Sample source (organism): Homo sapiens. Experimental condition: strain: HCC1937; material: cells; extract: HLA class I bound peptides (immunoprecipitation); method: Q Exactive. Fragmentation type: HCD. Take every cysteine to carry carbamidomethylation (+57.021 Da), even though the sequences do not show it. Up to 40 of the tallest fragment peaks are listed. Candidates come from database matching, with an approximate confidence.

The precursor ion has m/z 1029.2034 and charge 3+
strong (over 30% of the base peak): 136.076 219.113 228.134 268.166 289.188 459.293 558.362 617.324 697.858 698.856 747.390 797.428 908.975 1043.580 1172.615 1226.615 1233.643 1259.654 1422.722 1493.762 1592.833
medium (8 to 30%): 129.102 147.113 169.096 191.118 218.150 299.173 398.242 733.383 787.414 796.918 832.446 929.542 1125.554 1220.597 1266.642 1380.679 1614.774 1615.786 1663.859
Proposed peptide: AGVVANDAGDRVTPAVVAYSENEEIVGLAAK
How sure: almost certain
Monoisotopic mass: 3084.5728 Da | Taxon: Homo sapiens | Order taken from the database: A1-V3, V4-A5, N6-V12, P14-A15, E23-I25, G27-L28
Peak identities: 147.11 is y1 +K; 218.15 is y2 +A; 289.19 is y3 +A; 459.29 is y5 +GL; 558.36 is y6 +V; 929.54 is y9 +EEI; 1043.58 is y10 +N; 1172.62 is y11 +E; 1259.65 is y12 +S; 1422.72 is y13 +Y; 228.13 is b3 +AGV; 398.24 is b5 +VA; 1125.55 is b12; 1226.62 is b13 +T; 697.86 is b15(2+) +PA; 1493.76 is b16 +V; 747.39 is b16(2+); 1592.83 is b17 +V; 796.92 is b17(2+); 1663.86 is b18 +A; 832.45 is b18(2+); 129.10 is y1-18; 169.10 is PA internal; 268.17 is PAV internal; 136.08 is immonium Y